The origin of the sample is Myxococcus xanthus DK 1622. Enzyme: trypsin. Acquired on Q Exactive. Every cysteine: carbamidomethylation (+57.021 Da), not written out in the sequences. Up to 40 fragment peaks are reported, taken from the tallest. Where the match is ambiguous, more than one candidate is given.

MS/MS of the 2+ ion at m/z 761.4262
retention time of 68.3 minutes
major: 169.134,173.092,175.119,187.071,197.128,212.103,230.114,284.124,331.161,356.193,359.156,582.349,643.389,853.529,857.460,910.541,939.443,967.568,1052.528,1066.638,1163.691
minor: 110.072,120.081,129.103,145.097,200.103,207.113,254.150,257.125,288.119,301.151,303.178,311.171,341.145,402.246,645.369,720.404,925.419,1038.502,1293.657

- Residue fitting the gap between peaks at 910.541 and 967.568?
  Gap 57.027: glycine (G), residue mass 57.021.

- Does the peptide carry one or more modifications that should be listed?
  No, none.

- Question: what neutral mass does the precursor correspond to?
  That works out to 1520.838 Da: (m/z − 1.00728) × 2.

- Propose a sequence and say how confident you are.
  1. ATGEPVGGPLGALVQR, 99%

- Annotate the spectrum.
  175.119: y1, 303.178: y2, 402.246: y3, 643.389: y6, 853.529: y8, 910.541: y9, 967.568: y10, 1066.638: y11, 1163.691: y12, 582.349: y12(2+), 173.092: b2, 230.114: b3, 359.156: b4, 212.103: b3-18, 341.145: b4-18, 145.097: a2, 331.161: a4, 169.134: int(PV-28), 187.071: int(GE), 197.128: int(PV), 254.150: int(PVG), 284.124: int(GEP), 288.119: int(TGE), 311.171: int(PVGG)